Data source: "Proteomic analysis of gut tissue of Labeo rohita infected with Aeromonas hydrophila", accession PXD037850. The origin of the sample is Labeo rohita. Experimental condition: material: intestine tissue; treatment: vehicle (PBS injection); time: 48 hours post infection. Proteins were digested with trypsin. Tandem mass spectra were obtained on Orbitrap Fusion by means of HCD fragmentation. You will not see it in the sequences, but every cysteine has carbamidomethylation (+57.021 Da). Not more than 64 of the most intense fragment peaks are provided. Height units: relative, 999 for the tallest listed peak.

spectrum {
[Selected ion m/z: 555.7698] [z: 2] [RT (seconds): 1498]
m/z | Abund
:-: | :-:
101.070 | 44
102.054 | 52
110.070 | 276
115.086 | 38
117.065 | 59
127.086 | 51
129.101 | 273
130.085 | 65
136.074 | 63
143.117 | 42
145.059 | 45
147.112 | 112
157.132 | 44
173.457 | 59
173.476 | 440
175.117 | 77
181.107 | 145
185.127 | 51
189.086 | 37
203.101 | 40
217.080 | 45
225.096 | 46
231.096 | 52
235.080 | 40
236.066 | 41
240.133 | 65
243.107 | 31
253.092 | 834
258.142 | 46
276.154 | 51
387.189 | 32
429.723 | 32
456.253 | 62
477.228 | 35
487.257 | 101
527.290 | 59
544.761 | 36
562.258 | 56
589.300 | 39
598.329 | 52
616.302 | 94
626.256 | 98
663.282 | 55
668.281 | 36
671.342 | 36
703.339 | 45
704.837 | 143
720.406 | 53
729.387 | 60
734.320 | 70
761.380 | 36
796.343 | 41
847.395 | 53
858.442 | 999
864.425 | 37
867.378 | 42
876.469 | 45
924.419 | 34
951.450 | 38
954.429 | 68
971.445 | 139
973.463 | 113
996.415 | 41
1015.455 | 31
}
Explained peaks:
175.117: y1 +R
456.253: y4 +PSP
527.290: y5 +A
598.329: y6 +A
761.380: y7 +Y
858.442: y8 +P
429.723: y8++
973.463: y9 +D
253.092: b2 +HD
235.080: b2-H2O
734.320: b7-H2O
225.096: a2
240.133: internal AAP
110.070: immonium H
136.074: immonium Y
Best match: HDPYAAPSPR - 99%
Formula: C49H71N15O15
Cleavages seen: 7 of 9
Protein: RNA-binding protein 14 (ROHU_020560, A0A498ND29)
Position in protein: 219-228
Organism: Labeo rohita
Observed mass: 1109.525 Da
Residues whose order the peaks leave open: P7-P9